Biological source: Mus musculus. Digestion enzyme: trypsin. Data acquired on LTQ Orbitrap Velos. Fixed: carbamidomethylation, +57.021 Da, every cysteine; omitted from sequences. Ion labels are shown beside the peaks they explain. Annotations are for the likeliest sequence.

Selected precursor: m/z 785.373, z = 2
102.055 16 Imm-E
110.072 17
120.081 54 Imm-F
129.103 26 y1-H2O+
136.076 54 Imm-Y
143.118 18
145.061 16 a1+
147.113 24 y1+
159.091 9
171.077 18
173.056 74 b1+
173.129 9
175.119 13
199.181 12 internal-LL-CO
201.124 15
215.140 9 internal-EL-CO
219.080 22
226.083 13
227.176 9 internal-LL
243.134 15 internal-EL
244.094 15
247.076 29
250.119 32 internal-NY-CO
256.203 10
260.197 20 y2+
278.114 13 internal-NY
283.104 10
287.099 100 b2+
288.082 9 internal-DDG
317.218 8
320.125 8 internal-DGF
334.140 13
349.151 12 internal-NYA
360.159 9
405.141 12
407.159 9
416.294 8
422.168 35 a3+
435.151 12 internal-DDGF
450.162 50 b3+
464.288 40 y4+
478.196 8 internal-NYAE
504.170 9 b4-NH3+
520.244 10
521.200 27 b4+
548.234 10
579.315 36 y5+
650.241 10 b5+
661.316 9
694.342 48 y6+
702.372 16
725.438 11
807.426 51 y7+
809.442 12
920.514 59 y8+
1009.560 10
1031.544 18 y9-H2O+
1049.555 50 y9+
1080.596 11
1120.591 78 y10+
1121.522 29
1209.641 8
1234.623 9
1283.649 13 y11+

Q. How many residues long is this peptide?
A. Peptide length = 13 residues.

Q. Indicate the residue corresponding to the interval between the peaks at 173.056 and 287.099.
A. Subtraction gives 114.043, which matches the residue mass of asparagine (N) (114.043).

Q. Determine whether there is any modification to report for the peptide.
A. Yes (carbamylation on the N-terminus).

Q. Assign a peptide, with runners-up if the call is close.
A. [+43.0058]-ENYAELLDDGFLK
Confidence: probable
Alternatives: nothing close

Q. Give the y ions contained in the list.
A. y1, y2, y4, y5, y6, y7, y8, y9, y10 and y11.

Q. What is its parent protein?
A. Collagen alpha-1(VI) chain (Col6a1, Q04857), residues 788 to 800.

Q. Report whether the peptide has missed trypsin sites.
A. None present.